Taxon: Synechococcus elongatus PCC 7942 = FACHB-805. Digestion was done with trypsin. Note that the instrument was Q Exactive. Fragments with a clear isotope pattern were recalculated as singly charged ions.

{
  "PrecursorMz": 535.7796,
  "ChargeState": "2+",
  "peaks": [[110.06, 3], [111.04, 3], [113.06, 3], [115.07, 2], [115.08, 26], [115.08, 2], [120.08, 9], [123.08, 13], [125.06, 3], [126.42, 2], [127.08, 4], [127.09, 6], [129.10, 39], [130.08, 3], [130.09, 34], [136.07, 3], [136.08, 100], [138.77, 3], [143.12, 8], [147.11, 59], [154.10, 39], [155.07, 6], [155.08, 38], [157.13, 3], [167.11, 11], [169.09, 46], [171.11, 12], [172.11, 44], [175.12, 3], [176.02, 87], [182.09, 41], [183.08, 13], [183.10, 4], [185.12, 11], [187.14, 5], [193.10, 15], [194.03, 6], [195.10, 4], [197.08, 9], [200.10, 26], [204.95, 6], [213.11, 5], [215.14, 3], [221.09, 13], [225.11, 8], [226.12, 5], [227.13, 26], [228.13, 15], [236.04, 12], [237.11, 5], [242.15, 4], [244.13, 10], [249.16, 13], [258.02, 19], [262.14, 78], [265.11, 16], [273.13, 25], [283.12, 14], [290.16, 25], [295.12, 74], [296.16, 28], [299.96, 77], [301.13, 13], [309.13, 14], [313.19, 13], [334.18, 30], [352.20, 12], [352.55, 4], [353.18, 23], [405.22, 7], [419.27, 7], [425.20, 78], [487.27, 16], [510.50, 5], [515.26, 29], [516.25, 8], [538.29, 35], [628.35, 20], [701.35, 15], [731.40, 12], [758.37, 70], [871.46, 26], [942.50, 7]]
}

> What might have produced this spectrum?
QALGYIYDK, probability 0.99

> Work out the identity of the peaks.
ion	m/z
y_1-H2O	129.10
y_1-NH3	130.09
imm(Y)	136.08
int LG-CO	143.12
y_1	147.11
int LG	171.11
a_2	172.11
b_2-H2O	182.09
b_2-NH3	183.08
int GY-CO	193.10
b_2	200.10
int GY	221.09
int ALG	242.15
y_2-H2O	244.13
y_2	262.14
b_3-NH3	296.16
b_3	313.19
int LGY	334.18
b_4-H2O	352.20
b_4-NH3	353.18
y_3	425.20
b_5-H2O	515.26
b_5-NH3	516.25
y_4	538.29
b_6-H2O	628.35
y_5	701.35
y_6	758.37
y_7	871.46
y_8	942.50

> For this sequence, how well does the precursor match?
The computed m/z is 535.7795; the error is therefore +0.2 ppm.